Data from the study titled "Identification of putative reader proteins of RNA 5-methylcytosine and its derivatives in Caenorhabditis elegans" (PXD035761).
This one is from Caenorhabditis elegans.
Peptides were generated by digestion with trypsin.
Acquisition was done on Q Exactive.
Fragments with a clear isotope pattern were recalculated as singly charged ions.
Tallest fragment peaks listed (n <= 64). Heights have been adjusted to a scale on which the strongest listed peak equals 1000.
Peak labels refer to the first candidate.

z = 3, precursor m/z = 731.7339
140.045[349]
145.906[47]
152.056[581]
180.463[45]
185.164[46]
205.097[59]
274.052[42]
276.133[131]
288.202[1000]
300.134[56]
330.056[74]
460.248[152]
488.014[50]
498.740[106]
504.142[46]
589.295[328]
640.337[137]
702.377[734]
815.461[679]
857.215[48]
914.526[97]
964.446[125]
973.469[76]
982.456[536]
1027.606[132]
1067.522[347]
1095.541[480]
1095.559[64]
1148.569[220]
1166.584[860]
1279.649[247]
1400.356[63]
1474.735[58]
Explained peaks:
mz,ion
288.202,y2
460.248,y4
589.295,y5
640.337,b13++
702.377,y6
815.461,y7
914.526,y8
964.446,b10-H2O
982.456,b10
1027.606,y9
1095.541,b11
1148.569,b12-H2O
1166.584,b12
1279.649,b13
Rank 1: VGATESHATQLALVLLEGDIR
Probability: 0.90
Close rivals: -
Mods: none; Molecular formula: C95H161N27O32; Calculated monoisotopic mass: 2192.1801 Da; Precursor mass error: -0.1 ppm; Share of listed intensity explained: 71%; Neutral mass: 2192.180 Da